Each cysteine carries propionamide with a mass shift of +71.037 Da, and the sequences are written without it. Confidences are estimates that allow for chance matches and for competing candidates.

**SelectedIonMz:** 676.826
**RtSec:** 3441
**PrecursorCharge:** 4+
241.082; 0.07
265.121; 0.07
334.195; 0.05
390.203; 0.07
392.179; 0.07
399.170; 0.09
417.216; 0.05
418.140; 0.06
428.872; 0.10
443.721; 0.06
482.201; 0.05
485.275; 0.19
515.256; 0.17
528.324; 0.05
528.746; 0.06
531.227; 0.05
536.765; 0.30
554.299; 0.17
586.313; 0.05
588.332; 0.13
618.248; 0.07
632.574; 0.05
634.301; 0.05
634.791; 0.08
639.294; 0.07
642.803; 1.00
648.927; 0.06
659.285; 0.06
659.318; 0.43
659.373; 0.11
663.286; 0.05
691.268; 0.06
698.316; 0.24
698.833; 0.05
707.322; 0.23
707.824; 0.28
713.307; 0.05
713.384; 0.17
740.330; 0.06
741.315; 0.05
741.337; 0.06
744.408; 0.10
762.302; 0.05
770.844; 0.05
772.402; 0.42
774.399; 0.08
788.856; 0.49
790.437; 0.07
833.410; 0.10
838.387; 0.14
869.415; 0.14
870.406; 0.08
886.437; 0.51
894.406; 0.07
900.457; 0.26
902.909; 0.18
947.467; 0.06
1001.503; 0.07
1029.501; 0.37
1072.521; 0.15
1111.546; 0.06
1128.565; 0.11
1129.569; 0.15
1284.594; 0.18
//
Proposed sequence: KLNECLQEVYEPDWPGRDEANK [very likely, 90%]
Elemental formula: C117H178N32O40S
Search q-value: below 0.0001
Neutral mass: 2703.275 Da
Residues whose order the peaks leave open: K1-E4, P12-D13, P15-K22
Fragment ions: 392.179 (int EVY) | 418.140 (int NEC) | 428.872 (y11^3) | 443.721 (y8^2) | 485.275 (b4) | 515.256 (b8^2) | 536.765 (y9^2) | 642.803 (y11^2) | 659.318 (b5) | 698.316 (y12-H2O^2) | 707.322 (y12^2) | 707.824 (y12^2 isotope) | 744.408 (a6) | 772.402 (b6) | 788.856 (y13^2) | 838.387 (y14^2) | 869.415 (y8-NH3) | 886.437 (y8) | 894.406 (y15-NH3^2) | 900.457 (b7) | 902.909 (y15^2) | 1001.503 (a8) | 1029.501 (b8) | 1072.521 (y9) | 1111.546 (b9-NH3) | 1128.565 (b9) | 1129.569 (b9 isotope) | 1284.594 (y11)

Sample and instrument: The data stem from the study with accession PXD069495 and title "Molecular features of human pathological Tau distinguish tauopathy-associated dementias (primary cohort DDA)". Source species: Homo sapiens. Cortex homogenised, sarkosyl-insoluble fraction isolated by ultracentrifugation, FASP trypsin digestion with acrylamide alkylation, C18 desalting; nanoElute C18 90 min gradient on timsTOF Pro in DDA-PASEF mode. The proteins were cleaved with trypsin. MS/MS acquired on timsTOF Pro.